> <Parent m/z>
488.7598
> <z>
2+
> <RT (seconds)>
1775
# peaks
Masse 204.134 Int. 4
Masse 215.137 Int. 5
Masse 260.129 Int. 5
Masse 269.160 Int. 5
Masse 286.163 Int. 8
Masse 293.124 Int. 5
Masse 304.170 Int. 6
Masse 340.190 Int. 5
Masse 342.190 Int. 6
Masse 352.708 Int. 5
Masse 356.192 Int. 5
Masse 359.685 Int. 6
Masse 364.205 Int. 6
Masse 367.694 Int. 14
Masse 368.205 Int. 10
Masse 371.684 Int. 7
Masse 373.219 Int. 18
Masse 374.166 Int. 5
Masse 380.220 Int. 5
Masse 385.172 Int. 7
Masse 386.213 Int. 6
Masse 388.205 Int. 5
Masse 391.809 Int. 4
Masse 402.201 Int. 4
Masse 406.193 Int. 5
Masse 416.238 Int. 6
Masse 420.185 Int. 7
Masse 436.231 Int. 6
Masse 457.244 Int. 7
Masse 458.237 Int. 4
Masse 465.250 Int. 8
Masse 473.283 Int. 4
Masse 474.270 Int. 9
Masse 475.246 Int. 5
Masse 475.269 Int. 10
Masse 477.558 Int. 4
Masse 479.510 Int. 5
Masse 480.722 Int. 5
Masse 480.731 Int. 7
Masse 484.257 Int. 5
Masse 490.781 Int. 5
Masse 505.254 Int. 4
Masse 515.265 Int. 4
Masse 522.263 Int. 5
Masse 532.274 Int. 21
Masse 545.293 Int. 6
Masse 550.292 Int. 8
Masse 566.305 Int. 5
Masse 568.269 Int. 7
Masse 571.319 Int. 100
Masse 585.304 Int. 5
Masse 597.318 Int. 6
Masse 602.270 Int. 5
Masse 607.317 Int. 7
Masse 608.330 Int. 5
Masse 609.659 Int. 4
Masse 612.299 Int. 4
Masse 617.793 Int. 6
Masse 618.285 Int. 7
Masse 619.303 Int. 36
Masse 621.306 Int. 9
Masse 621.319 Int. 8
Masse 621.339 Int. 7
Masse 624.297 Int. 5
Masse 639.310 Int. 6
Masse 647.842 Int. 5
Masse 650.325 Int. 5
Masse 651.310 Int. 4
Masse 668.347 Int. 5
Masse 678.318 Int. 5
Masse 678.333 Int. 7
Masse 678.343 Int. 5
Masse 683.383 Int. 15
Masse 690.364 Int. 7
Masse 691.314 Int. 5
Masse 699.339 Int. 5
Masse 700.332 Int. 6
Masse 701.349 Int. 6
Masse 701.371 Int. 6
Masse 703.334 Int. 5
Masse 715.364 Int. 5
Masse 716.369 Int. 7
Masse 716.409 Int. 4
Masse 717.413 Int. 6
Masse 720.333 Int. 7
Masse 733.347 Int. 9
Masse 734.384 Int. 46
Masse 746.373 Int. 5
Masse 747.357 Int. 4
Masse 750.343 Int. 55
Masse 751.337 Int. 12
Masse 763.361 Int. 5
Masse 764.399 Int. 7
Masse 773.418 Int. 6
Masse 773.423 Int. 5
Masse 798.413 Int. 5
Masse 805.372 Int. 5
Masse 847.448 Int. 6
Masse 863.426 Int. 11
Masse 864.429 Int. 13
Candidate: LEYPTPTR [very strong, 99%]
Chemical formula: C44H69N11O14; Backbone bonds with an ion: 6 of 7; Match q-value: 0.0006
Fragment assignments:
y5	571.319
y6	734.384
y3	373.219
y6++	367.694
y7	863.426
y4	474.270
y5++	286.163
y6-H2O	716.369
y4-NH3	457.244
b6	701.349
y3-NH3	356.192
a2	215.137
b3	406.193

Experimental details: The sample originates from Phocaeicola dorei CL02T00C15. Recorded for this sample: strain: CL02T00C15; medium: SAB+ broth. Enzyme: trypsin. MS/MS acquired on timsTOF Pro.